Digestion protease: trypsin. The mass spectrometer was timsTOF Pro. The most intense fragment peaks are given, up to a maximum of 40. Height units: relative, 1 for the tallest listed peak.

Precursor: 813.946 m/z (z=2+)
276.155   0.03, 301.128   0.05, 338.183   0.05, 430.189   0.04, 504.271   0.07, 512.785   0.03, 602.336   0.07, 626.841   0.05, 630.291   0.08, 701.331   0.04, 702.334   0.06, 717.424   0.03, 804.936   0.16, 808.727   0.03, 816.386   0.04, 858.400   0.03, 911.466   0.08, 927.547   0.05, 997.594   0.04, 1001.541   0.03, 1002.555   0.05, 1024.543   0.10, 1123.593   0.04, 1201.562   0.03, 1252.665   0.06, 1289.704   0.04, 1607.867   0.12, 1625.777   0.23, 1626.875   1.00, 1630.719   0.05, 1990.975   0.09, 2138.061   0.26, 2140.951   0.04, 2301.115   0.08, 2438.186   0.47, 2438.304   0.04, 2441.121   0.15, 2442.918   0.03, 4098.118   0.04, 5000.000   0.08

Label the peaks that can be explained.
276.16 = y2, 504.27 = y4, 997.59 = y9, 1289.70 = y11, 338.18 = b3, 630.29 = b5, 701.33 = b6, 911.47 = b8, 1024.54 = b9, 512.79 = b9^2+, 1123.59 = b10, 1252.67 = b11, 626.84 = b11^2+, 804.94 = precursor-H2O^2+, 1626.88 = precursor

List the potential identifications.
HSLYEAPLIVEVKE
Confidence: very strong, 99%
Close rivals: none close